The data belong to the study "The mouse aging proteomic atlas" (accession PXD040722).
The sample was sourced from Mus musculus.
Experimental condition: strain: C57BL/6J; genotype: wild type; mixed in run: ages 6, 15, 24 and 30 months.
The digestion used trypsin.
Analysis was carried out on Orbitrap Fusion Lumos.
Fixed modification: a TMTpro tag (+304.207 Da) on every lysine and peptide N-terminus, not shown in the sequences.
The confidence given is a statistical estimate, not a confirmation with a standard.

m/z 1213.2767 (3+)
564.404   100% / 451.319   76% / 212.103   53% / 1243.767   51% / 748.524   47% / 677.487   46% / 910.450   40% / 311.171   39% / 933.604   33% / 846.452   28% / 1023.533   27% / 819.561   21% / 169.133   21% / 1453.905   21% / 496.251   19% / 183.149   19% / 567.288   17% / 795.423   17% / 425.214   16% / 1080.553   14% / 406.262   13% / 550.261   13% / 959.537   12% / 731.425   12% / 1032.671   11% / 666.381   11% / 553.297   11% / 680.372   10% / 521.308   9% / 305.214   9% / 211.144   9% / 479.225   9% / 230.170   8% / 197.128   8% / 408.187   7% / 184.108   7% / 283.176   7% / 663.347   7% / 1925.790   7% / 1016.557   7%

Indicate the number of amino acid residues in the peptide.
Number of residues: 28.

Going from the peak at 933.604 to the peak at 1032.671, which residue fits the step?
Gap of 99.067 observed, consistent with residue mass 99.068 for valine (V).

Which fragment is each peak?
y1 +K at 451.32, y2 +L at 564.40, y3 +I at 677.49, y4 +A at 748.52, y5 +A at 819.56, y6 +N at 933.60, y7 +V at 1032.67, y9 +PN at 1243.77, y11 +PL at 1453.91, b1 +T at 406.26, b2 +M(+15.99) at 553.30, b3 +L at 666.38, b4 +E at 795.42, b5 +D at 910.45, b6 +L at 1023.53, b7 +G at 1080.55, b4-CH4SO at 731.43, b5-CH4SO at 846.45, b6-CH4SO at 959.54, b7-CH4SO at 1016.56, PV-CO internal at 169.13, PL-CO internal at 183.15, PN-CO internal at 184.11, PV internal at 197.13, PL internal at 211.14, PN internal at 212.10, PNV internal at 311.17, PNVN internal at 425.21, PNVNA internal at 496.25, PLPNV internal at 521.31, PNVNAA internal at 567.29, intact tag at 305.21

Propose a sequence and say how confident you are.
TM(+15.99)LEDLGM(+15.99)DDEGDDDPVPLPNVNAAILK
Assignment confidence: almost certain

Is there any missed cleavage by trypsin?
No, none.